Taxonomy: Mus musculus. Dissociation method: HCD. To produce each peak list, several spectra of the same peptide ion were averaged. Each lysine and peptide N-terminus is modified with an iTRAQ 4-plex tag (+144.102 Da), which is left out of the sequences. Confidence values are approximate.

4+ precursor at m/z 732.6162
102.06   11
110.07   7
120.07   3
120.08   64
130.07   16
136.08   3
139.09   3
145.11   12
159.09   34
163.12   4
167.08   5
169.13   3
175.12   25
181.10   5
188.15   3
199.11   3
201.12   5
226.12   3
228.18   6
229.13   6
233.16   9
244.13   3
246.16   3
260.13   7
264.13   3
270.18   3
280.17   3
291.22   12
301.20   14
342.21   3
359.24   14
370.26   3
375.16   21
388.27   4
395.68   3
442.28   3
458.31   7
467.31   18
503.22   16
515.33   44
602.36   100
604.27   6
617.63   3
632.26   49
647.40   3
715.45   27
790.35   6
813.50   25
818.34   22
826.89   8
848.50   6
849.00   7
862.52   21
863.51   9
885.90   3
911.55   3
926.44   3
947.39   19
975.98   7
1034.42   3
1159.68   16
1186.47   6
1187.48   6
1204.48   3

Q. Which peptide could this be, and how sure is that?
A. DDQEWESTS(+79.97)PPKPTVFISGVIAR
Posterior probability: 0.85
Alternative assignments: DDQEWEST(+79.97)SPPKPTVFISGVIAR 0.10

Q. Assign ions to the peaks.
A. y1 +R (175.12); y2 +A (246.16); y3 +I (359.24); y4 +V (458.31); y5 +G (515.33); y6 +S (602.36); y7 +I (715.45); y8 +F (862.52); y11 +PTV (1159.68); y14++ +PPK (813.50); b1 +D (260.13); b2 +D (375.16); b3 +Q (503.22); b4 +E (632.26); b5 +W (818.34); b6 +E (947.39); b7 +S (1034.42); y2-NH3 (229.13); y3-NH3 (342.21); b9-H3PO4 (1204.48); a4 (604.27); a5 (790.35); PT-H2O internal (181.10); PT internal (199.11); TV internal (201.12); SGV-H2O internal (226.12); SGV internal (244.13); GVI internal (270.18); PK internal (370.26); PPK internal (467.31); Imm-E (102.06); Imm-F (120.08); Imm-W (159.09); whole tag (145.11); y8 isotope (863.51)